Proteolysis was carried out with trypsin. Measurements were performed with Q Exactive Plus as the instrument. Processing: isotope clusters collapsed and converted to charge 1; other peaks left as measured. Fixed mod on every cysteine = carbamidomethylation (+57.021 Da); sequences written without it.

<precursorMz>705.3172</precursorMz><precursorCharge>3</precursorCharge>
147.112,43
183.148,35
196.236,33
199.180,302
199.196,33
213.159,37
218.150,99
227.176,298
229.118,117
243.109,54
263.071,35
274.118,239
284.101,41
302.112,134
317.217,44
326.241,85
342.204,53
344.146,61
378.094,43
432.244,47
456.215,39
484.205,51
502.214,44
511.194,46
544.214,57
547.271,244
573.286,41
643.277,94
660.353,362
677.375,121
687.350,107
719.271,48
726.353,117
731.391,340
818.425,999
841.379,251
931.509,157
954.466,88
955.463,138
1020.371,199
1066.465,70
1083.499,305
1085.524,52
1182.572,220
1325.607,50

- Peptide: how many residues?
  Residue count: 19.

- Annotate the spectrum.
  147.112: y1; 218.150: y2; 317.217: y3; 432.244: y4; 547.271: y5; 660.353: y6; 731.391: y7; 818.425: y8; 931.509: y9; 302.112: b2; 544.214: b5; 643.277: b6; 1020.371: b9; 841.379: y15-NH3^2; 284.101: b2-H2O; 274.118: a2; 229.118: int(ID); 243.109: int(GGQ); 263.071: int(M[Oxidation]D); 344.146: int(IDD); 378.094: int(M[Oxidation]DD)

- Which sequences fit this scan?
  1. DWGGQVM[Oxidation]DDYLSAIDDVAK, secure, 99%

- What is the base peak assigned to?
  mz=818.425; ion=y8; description=the last 8 residues (SAIDDVAK), charge 1+

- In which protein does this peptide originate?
  Dipeptidyl aminopeptidase/acylaminoacyl peptidase (SAMN05444388_111135, A0A1M5THK4), residues 459 to 477.

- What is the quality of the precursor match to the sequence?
  The calculated m/z comes out at 705.3176, for an error of -0.6 ppm.